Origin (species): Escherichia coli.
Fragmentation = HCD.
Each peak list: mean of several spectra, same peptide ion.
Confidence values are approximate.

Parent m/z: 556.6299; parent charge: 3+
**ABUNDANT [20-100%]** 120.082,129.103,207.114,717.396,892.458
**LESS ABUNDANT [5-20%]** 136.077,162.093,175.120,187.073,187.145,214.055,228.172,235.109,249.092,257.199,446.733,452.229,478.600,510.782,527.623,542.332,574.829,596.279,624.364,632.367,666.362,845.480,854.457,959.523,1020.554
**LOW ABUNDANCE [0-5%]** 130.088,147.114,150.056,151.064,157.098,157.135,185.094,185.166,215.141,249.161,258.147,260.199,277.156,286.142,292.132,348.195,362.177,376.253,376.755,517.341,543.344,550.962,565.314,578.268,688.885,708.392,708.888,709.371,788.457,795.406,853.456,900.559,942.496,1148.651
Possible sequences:
* SFGEVKKPETINYR	confident, 99%
Modifications: none
Molecular formula: C75H118N20O23
Source protein: DNA-directed RNA polymerase subunit beta' (rpoC, P0A8T7)
Residues: 34-47
Peak assignments:
mz,ion
120.082,immonium F
136.077,immonium Y
175.120,y(1)
187.073,internal GE
187.145,internal TI-CO
207.114,a(2)
215.141,internal TI
228.172,internal VK
235.109,b(2)
257.199,internal KK
286.142,internal GEV
292.132,b(3)
446.733,y(7)^2
452.229,y(3)
478.600,y(12)^3
510.782,y(8)^2
527.623,y(13)^3
550.962,precursor-NH3^3
565.314,y(4)
574.829,y(9)^2
624.364,y(10)^2
666.362,y(5)
688.885,y(11)^2
708.392,y(12)-H2O^2
708.888,y(12)-NH3^2
717.396,y(12)^2
795.406,y(6)
892.458,y(7)
1020.554,y(8)
1148.651,y(9)